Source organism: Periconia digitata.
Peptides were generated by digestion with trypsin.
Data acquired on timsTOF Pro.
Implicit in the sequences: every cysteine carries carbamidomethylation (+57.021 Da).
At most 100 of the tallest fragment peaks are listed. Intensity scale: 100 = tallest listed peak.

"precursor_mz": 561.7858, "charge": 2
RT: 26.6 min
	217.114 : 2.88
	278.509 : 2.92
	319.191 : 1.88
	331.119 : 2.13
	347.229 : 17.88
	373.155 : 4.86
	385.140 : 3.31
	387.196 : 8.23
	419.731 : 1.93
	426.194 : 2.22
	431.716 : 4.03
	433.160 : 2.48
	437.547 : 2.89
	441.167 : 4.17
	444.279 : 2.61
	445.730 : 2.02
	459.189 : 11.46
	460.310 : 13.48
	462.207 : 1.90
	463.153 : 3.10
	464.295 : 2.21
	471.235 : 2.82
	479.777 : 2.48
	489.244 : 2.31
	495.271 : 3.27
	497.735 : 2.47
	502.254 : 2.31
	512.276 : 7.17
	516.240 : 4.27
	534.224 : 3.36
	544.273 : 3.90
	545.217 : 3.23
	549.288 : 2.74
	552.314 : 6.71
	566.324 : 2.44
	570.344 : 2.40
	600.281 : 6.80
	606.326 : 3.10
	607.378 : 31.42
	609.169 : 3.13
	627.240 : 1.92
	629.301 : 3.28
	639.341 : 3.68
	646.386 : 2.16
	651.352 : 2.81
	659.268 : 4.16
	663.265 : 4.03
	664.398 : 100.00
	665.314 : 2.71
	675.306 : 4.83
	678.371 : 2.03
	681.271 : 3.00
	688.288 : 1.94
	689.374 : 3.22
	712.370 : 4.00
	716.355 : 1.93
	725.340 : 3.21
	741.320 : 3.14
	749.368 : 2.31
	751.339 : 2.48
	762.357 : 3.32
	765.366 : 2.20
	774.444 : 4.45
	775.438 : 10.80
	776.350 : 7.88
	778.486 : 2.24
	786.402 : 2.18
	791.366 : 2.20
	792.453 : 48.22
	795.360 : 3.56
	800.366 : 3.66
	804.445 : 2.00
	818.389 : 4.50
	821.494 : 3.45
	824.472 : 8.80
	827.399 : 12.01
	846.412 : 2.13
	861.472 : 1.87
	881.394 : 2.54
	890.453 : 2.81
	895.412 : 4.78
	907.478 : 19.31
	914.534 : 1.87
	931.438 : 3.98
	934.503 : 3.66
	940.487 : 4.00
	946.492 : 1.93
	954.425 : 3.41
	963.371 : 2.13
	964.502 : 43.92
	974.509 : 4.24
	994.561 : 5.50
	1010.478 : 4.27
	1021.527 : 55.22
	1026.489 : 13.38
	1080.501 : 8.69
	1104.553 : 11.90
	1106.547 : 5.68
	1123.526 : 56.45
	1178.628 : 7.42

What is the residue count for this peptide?
A total of 11 residues.

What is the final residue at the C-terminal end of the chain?
Lysine, symbol K.

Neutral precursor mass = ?
From (m/z − 1.00728) × 2 we get 1121.557 Da.

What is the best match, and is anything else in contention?
TGGDQGFLSLK - confident, 99%

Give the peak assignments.
331.119 [b4+], 347.229 [y3+], 441.167 [b5-H2O+], 445.730 [y8-NH3++], 459.189 [b5+], 460.310 [y4+], 502.254 [y10-H2O++], 607.378 [y5+], 646.386 [y6-H2O+], 663.265 [b7+], 664.398 [y6+], 774.444 [y7-H2O+], 775.438 [y7-NH3+], 776.350 [b8+], 792.453 [y7+], 890.453 [y8-NH3+], 907.478 [y8+], 946.492 [y9-H2O+], 964.502 [y9+], 1021.527 [y10+]